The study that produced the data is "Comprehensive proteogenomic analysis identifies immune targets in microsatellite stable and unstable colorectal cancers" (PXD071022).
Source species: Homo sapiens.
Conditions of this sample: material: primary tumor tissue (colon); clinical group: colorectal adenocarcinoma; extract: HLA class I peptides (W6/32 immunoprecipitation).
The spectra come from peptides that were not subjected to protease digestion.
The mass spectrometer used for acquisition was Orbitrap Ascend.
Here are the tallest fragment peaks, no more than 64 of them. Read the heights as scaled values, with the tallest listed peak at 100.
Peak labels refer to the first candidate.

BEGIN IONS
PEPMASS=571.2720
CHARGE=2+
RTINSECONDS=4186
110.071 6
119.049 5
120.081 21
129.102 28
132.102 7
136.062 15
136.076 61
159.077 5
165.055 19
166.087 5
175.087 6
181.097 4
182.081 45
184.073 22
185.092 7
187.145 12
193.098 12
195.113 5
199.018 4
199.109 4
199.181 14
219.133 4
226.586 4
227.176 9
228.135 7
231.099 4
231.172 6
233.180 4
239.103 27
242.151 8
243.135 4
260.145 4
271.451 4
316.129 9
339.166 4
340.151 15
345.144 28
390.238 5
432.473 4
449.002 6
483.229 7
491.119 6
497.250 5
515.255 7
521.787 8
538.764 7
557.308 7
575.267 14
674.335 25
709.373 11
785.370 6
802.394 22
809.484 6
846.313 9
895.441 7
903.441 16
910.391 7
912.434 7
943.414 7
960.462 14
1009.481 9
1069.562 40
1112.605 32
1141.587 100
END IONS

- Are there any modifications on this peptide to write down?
  Modifications to report: none.

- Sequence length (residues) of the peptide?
  Number of residues: 9.

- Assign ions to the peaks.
  136.076 Imm-Y; 182.081 y1; 239.103 y2; 260.145 b2; 340.151 y3; 575.267 b4; 674.335 b5; 785.370 b6-NH3; 802.394 b6; 903.441 b7; 960.462 b8

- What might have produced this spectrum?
  KMWEVQTGY [99%]